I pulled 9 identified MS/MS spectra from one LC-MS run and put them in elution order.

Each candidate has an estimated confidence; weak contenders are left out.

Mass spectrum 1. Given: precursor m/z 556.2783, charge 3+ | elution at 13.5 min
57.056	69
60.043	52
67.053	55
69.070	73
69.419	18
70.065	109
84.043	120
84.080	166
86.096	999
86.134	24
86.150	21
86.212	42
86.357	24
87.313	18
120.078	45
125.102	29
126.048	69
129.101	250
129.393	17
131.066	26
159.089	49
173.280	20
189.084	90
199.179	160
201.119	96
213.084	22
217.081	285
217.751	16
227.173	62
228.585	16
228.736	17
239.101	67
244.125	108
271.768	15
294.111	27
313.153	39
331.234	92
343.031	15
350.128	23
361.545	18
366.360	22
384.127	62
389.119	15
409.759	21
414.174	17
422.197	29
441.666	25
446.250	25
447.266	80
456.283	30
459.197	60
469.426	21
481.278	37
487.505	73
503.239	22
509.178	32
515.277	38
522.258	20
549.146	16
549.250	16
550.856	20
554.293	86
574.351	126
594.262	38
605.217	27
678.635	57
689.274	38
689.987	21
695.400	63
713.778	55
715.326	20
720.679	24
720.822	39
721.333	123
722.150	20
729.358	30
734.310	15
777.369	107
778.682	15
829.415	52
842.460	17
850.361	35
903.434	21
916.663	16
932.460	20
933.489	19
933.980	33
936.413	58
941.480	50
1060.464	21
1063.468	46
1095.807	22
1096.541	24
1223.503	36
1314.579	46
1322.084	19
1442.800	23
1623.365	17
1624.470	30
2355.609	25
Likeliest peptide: ILSEEYGWDKDLAK (90%)
Mods: none | Matched intensity: 45% | Observed mass: 1665.813 Da
Labelled peaks:
60.043 → imm S
84.043 → imm E-H2O
84.080 → imm K-NH3
86.096 → imm L/I
129.101 → y1-H2O
159.089 → imm W
199.179 → a2
201.119 → y2-NH3
227.173 → b2
331.234 → y3
350.128 → EYG internal
446.250 → y4
459.197 → LSEE internal
509.178 → SEEY internal
554.293 → b5-H2O
574.351 → y5
720.822 → y12²⁺
777.369 → y13²⁺
932.460 → y8

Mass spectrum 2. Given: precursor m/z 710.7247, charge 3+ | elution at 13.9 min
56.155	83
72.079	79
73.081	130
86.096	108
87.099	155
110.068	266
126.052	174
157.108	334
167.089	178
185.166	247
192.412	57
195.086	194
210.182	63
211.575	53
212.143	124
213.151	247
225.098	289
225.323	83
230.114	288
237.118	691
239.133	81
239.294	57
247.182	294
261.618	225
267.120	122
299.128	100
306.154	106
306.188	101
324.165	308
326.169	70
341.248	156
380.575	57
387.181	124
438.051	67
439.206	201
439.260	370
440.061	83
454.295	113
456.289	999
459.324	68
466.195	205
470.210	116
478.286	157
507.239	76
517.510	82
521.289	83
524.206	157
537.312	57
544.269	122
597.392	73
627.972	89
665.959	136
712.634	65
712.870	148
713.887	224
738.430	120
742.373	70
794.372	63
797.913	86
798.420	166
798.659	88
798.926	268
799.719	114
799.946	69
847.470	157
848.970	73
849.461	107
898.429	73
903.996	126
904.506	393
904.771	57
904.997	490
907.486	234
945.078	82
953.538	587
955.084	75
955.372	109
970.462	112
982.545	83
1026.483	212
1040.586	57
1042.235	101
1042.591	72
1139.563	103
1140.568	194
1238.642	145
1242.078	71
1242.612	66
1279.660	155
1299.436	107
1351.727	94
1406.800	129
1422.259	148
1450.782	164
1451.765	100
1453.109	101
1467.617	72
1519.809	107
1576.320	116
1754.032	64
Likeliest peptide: SHVIVIGATNRPNSIDPALR (90%)
Mods: none | Matched intensity: 30% | Observed mass: 2129.152 Da
Labelled peaks:
72.079 → imm V
86.096 → imm L/I
110.068 → imm H
157.108 → y1-H2O
225.098 → b2
230.114 → GAT internal
299.128 → PNS internal
306.154 → b3-H2O
324.165 → b3
326.169 → IDP internal
439.260 → y4-NH3
456.289 → y4
712.870 → y13²⁺
797.913 → y15²⁺
847.470 → y16²⁺
903.996 → y17²⁺
953.538 → y18²⁺
982.545 → y9
1406.800 → y13-H2O

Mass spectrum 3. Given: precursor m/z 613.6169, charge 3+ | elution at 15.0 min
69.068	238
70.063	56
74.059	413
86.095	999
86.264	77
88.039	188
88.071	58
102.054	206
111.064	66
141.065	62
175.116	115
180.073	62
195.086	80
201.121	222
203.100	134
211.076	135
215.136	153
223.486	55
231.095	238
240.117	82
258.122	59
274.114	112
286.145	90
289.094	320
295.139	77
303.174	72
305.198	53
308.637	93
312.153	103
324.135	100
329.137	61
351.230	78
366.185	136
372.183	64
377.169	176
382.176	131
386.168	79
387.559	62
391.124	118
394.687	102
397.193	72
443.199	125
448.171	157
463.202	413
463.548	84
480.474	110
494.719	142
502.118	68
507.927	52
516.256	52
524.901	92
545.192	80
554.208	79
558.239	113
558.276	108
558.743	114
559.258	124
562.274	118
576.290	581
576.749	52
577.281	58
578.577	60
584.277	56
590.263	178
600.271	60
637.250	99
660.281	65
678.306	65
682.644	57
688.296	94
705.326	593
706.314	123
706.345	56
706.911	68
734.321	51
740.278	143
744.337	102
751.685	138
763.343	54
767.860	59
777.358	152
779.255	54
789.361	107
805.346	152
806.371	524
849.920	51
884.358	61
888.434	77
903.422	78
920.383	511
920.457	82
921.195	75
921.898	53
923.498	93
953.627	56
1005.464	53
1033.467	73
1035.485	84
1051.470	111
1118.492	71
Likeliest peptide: FTHGFSGADITEIC(+57.02)QR (99%)
Mods: carbamidomethylation on C14 | Matched intensity: 49% | Observed mass: 1837.829 Da
Labelled peaks:
74.059 → imm T
86.095 → imm L/I
88.039 → imm D
102.054 → imm E
175.116 → y1
286.145 → y2-NH3
303.174 → y2
386.168 → b3
394.687 → y6-H2O²⁺
443.199 → b4
463.202 → y3
558.276 → y4-H2O
558.743 → b11-H2O²⁺
559.258 → y4-NH3
562.274 → a5
576.290 → y4
590.263 → b5
688.296 → y5-NH3
705.326 → y5
706.314 → a7
734.321 → b7
777.358 → a8
789.361 → y6-NH3
805.346 → b8
806.371 → y6
920.383 → b9
1005.464 → a10
1033.467 → b10

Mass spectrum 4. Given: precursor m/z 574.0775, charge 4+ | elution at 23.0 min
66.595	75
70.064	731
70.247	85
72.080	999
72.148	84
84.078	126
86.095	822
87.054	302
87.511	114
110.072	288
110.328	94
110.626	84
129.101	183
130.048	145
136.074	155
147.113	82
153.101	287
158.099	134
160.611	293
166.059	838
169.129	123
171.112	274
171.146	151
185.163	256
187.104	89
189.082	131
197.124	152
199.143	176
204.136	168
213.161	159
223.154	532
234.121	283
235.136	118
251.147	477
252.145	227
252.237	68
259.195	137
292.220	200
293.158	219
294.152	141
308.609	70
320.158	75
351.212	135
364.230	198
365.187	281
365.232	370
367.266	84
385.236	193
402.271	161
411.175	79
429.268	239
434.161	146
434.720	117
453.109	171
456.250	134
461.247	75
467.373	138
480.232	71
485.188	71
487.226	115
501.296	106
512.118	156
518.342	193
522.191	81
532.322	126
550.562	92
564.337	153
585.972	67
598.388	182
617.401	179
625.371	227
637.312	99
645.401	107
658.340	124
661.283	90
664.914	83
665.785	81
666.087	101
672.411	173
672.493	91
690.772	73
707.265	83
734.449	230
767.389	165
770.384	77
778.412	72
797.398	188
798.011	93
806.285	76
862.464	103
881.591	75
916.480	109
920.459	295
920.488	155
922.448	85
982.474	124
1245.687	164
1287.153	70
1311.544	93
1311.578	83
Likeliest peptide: IHLSLVANPSHLEAVNPVVVGK (90%)
Mods: none | Matched intensity: 34% | Observed mass: 2292.281 Da
Labelled peaks:
70.064 → imm P
72.080 → imm V
84.078 → imm K-NH3
86.095 → imm L/I
87.054 → imm N
110.072 → imm H
129.101 → y1-H2O
147.113 → y1
187.104 → y2-NH3
204.136 → y2
223.154 → a2
251.147 → b2
364.230 → b3
385.236 → y4-NH3
402.271 → y4
564.337 → b5
598.388 → y6
645.401 → b6-H2O
734.449 → b7

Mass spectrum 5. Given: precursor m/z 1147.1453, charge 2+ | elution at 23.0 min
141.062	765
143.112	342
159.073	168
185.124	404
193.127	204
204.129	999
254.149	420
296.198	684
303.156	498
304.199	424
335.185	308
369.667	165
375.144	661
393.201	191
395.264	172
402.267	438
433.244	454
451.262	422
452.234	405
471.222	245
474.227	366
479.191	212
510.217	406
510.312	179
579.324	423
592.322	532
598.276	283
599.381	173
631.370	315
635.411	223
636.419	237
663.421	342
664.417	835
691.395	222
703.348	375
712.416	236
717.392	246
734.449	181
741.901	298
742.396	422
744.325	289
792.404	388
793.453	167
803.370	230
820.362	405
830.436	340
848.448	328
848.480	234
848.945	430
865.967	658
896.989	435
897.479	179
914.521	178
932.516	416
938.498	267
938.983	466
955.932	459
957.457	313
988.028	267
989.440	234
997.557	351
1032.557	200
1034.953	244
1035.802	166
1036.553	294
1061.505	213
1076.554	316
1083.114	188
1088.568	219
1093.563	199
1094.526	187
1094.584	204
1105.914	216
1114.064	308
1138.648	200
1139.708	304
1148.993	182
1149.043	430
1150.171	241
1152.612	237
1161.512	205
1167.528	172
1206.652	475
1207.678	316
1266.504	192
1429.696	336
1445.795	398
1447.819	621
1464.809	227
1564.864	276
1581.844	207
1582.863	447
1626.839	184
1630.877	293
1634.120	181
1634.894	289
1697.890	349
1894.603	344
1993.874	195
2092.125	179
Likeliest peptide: IHLSLVANPSHLEAVNPVVVGK (98%)
Mods: none | Matched intensity: 28% | Observed mass: 2292.276 Da
Labelled peaks:
204.129 → y2
296.198 → PVV internal
395.264 → PVVV internal
402.267 → y4
433.244 → b4-H2O
451.262 → b4
631.370 → y12²⁺
635.411 → a6
663.421 → b6
712.416 → y7
734.449 → b7
741.901 → b14²⁺
742.396 → b14²⁺+i
848.448 → b16²⁺
848.480 → b8
848.945 → b16²⁺+i
896.989 → b17²⁺
897.479 → b17²⁺+i
1032.557 → b10
1036.553 → b20-H2O²⁺
1138.648 → p-NH3²⁺
1152.612 → b11-NH3
1445.795 → y14
1464.809 → b14-H2O
1564.864 → b15-NH3
1581.844 → b15
1630.877 → y16

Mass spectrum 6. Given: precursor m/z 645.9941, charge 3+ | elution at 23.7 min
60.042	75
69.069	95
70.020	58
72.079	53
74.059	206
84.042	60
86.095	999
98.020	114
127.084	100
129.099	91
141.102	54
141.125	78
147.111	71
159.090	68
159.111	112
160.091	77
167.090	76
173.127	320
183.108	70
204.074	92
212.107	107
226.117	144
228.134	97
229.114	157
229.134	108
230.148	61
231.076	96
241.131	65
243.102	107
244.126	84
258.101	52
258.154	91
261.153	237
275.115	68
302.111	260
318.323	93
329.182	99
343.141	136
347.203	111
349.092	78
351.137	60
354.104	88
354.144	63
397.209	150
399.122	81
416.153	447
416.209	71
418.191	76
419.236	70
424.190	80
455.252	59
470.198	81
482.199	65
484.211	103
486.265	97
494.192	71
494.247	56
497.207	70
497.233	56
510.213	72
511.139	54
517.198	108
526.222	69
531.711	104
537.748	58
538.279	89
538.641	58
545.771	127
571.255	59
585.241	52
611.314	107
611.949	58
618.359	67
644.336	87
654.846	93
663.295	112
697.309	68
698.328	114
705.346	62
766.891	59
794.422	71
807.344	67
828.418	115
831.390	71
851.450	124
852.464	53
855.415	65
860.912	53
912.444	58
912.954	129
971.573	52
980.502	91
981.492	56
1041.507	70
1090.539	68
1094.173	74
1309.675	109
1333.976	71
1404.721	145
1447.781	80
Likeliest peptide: INDWVSLQESFDKINK (99%)
Mods: none | Matched intensity: 35% | Observed mass: 1934.960 Da
Labelled peaks:
60.042 → imm S
72.079 → imm V
74.059 → y1²⁺
84.042 → imm E-H2O
86.095 → imm L/I
129.099 → y1-H2O
147.111 → y1
159.090 → imm W
228.134 → b2
244.126 → y2-NH3
261.153 → y2
329.182 → SLQ internal
416.153 → NDW internal
486.265 → WVSL internal
545.771 → y9-H2O²⁺
611.314 → y10²⁺
654.846 → y11²⁺
697.309 → b6-H2O
828.418 → b7
851.450 → y7
852.464 → y7+i
980.502 → y8
981.492 → y8+i
1090.539 → y9-H2O

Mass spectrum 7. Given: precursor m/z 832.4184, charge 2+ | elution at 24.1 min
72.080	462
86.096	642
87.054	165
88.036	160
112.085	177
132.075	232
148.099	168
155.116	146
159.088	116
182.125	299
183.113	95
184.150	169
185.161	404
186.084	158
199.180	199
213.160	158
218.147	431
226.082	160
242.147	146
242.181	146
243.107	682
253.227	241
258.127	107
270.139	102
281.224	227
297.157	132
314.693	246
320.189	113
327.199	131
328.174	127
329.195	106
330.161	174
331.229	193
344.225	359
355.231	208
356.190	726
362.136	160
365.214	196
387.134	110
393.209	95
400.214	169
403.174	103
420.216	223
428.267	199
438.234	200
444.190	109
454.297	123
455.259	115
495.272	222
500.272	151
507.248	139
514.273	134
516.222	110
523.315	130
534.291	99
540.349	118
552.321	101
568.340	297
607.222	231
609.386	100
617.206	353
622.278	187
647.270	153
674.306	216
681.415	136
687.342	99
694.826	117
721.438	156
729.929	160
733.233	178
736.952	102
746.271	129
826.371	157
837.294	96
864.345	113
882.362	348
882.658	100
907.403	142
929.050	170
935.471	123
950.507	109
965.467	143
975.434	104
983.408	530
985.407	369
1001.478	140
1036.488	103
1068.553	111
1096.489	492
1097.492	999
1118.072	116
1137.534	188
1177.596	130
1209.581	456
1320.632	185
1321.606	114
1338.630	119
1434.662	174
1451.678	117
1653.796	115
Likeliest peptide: VLNQLLTEMDGMTAK (99%)
Mods: none | Matched intensity: 36% | Observed mass: 1662.822 Da
Labelled peaks:
72.080 → imm V
86.096 → imm L/I
87.054 → imm N
88.036 → imm D
185.161 → a2
213.160 → b2
218.147 → y2
327.199 → b3
355.231 → QLL internal
356.190 → LNQ internal
362.136 → TEM internal
438.234 → b4-NH3
455.259 → b4
507.248 → y5
540.349 → a5
568.340 → b5
622.278 → y6
681.415 → b6
864.345 → y8-H2O
882.362 → y8
983.408 → y9
1096.489 → y10
1209.581 → y11
1320.632 → y12-NH3
1434.662 → y13-NH3
1451.678 → y13

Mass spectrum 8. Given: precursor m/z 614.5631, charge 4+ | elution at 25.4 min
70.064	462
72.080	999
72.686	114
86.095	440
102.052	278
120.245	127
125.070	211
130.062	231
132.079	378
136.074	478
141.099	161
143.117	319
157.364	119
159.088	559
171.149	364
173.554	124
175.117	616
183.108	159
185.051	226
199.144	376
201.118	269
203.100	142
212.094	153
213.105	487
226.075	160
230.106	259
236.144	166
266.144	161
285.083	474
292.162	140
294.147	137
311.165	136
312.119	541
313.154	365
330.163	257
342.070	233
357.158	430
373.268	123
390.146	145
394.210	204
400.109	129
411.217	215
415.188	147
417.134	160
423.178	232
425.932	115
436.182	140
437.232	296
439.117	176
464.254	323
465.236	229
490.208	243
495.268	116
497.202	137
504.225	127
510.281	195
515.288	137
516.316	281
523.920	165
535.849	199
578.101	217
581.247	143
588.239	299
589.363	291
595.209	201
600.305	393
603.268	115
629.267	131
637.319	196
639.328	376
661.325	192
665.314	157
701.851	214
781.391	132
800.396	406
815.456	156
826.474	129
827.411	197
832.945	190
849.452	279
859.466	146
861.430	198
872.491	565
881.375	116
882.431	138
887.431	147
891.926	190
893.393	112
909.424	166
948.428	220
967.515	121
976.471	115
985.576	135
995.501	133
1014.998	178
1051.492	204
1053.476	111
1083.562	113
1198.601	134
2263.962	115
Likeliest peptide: ETVVEVPNVSWDDIGGLENVKR (90%)
Mods: none | Matched intensity: 28% | Observed mass: 2454.223 Da
Labelled peaks:
70.064 → imm P
72.080 → imm V
86.095 → imm L/I
102.052 → a1
159.088 → imm W
175.117 → y1
203.100 → a2
311.165 → VPN internal
330.163 → b3
411.217 → b4-H2O
417.134 → WDD internal
516.316 → y4
600.305 → y16³⁺
639.328 → b6-H2O
815.456 → y7
872.491 → y8
967.515 → b9
985.576 → y9
1083.562 → y10-NH3
1198.601 → y11-NH3

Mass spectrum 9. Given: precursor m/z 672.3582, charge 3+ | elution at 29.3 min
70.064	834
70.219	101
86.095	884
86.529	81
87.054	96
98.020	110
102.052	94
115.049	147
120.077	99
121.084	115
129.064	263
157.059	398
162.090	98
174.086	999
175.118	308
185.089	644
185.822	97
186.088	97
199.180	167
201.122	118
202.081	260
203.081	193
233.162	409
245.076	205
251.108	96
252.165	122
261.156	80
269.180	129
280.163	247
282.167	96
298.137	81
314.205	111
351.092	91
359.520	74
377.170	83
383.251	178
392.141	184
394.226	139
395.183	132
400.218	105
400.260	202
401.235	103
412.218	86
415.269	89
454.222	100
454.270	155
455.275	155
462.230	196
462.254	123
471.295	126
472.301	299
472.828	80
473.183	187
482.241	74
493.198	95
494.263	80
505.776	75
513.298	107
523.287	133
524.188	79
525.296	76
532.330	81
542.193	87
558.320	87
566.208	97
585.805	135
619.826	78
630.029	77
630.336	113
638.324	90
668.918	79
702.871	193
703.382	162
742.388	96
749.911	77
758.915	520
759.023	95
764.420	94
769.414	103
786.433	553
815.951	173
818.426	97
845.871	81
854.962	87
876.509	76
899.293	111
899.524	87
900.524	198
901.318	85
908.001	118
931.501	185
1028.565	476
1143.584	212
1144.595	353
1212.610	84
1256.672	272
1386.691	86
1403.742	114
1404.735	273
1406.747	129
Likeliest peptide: NSPSIIFIDELDSIAPKR (99%)
Mods: none | Matched intensity: 41% | Observed mass: 2014.053 Da
Labelled peaks:
70.064 → imm P
86.095 → imm L/I
87.054 → a1
102.052 → imm E
120.077 → imm F
174.086 → a2
175.118 → y1
202.081 → b2
314.205 → SII internal
400.260 → y3
454.270 → y4-NH3
471.295 → y4
473.183 → DELD internal
505.776 → y9-H2O²⁺
558.320 → PSIIF internal
619.826 → y11-H2O²⁺
749.911 → y13-H2O²⁺
758.915 → y13²⁺
769.414 → y7-NH3
786.433 → y7
899.524 → y8
1028.565 → y9
1143.584 → y10
1212.610 → b11-NH3
1256.672 → y11
1403.742 → y12

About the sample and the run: Sample conditions: organism: Sesbania bispinosa; material: seed; extract: Tris-HCl buffer extract, ammonium sulfate precipitated, SDS-PAGE in-gel tryptic digest. Enzyme used for proteolysis: trypsin. The instrument was 6540 Q-TOF LC/MS.